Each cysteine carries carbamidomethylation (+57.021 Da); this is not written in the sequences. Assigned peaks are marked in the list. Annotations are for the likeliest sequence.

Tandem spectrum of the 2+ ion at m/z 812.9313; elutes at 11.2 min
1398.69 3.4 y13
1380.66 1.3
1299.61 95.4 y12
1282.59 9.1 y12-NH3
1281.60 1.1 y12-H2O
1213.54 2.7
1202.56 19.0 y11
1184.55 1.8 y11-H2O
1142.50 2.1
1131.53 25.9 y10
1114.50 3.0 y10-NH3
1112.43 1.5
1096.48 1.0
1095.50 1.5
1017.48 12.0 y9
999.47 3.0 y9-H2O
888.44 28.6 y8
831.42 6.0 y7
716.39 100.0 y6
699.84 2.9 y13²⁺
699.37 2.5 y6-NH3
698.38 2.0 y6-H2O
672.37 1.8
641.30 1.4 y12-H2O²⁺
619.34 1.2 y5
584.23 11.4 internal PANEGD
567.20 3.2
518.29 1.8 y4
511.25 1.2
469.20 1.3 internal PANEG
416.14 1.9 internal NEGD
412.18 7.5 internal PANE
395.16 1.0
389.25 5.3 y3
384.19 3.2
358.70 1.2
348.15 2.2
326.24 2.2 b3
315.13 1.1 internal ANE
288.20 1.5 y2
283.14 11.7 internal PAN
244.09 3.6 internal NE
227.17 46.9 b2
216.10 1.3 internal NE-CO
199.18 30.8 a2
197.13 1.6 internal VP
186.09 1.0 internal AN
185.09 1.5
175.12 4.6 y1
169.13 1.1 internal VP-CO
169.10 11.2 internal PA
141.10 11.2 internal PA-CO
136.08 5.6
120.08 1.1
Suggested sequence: LLVPANEGDPTETLR (99%)
PTMs: none
Molecular formula: C70H117N19O25
Mass error: +0.8 ppm
Explained intensity: 94%
Measured neutral mass: 1623.848 Da
Residues the ladder does not order: none

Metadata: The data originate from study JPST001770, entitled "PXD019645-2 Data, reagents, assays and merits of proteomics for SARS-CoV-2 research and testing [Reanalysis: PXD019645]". enzyme=trypsin. Note that the instrument was Orbitrap Fusion Lumos.